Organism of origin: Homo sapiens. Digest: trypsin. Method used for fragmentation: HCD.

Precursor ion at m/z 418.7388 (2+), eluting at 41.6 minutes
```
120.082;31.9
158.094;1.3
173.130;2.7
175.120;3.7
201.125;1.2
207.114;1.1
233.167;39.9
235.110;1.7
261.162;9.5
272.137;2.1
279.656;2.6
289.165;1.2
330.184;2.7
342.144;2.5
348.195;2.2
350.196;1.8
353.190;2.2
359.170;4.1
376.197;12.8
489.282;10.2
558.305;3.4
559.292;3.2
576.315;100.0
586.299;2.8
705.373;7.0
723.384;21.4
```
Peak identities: 120.082 Imm-F; 158.094 y1-NH3; 173.130 int. SI-CO; 175.120 y1; 201.125 int. SI; 207.114 int. FS-CO; 233.167 a2; 235.110 int. FS; 261.162 b2; 272.137 y2-NH3; 279.656 y5-H2O++; 289.165 y2; 330.184 b3-H2O; 348.195 b3; 353.190 y6-H2O++; 359.170 y3-NH3; 376.197 y3; 489.282 y4; 558.305 y5-H2O; 559.292 y5-NH3; 576.315 y5; 705.373 y6-H2O; 723.384 y6
Proposed peptide: LFSISNR
Conf.: 0.99
Formula: C37H61N11O11
Mass error: +9.4 ppm
Cleavages seen: 6 of 6
Neutral mass: 835.463 Da
Stretches of unproven order: none